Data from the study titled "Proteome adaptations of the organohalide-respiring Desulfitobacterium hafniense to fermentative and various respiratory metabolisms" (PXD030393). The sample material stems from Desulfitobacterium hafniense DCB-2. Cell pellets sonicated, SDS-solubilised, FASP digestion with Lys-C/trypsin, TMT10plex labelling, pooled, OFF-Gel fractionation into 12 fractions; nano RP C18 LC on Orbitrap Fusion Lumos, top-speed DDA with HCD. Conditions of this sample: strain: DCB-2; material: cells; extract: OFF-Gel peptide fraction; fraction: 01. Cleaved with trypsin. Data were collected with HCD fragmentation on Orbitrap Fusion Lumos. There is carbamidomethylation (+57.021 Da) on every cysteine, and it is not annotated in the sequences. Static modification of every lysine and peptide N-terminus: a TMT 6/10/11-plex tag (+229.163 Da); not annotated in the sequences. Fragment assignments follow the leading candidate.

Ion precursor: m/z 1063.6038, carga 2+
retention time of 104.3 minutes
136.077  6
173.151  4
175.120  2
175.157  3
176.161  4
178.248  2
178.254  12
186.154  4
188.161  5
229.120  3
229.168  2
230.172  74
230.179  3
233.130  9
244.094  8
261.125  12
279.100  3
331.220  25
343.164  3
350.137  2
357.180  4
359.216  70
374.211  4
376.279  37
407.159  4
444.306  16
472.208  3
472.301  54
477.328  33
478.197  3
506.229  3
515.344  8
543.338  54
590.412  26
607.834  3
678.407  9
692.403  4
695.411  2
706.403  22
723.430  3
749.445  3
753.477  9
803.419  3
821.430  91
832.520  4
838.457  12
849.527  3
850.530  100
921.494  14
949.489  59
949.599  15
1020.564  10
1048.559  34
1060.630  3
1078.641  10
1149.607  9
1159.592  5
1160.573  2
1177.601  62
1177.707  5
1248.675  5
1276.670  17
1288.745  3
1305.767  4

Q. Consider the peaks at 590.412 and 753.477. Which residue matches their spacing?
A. The peaks are 163.065 apart, matching tyrosine (Y) with residue mass 163.063.

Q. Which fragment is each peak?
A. y1 +K 376.28, y2 +T 477.33, y3 +L 590.41, y4 +Y 753.48, y5 +P 850.53, y6 +V 949.60, y7 +E 1078.64, y8 +V 1177.71, y9 +Q 1305.77, b1 +E 359.22, b2 +L 472.30, b3 +A 543.34, b4 +Y 706.40, b5 +D 821.43, b6 +Q 949.49, b7 +V 1048.56, b8 +E 1177.60, b9 +V 1276.67, y5-H2O 832.52, y7-H2O 1060.63, y9-NH3 1288.75, b5-H2O 803.42, b8-H2O 1159.59, b8-NH3 1160.57, a1 331.22, a2 444.31, a3 515.34, a4 678.41, a6 921.49, a7 1020.56, a8 1149.61, a9 1248.68, internal VE 229.12, internal PY-CO 233.13, internal DQ 244.09, internal PY 261.13, internal YD 279.10, internal DQV 343.16, internal AYD 350.14, internal QVE 357.18, internal PYL 374.21, internal YDQ 407.16, internal DQVE 472.21, internal AYDQ 478.20, internal YDQV 506.23, immonium Y 136.08, intact tag 230.17

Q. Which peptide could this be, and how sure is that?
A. {"ELAYDQVEVPYLTK": "99%"}

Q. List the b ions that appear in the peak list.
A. b1, b2, b3, b4, b5, b6, b7, b8 and b9.

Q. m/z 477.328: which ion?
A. You are looking at y2 at m/z 477.328, which corresponds to the last 2 residues (TK), charge 1+.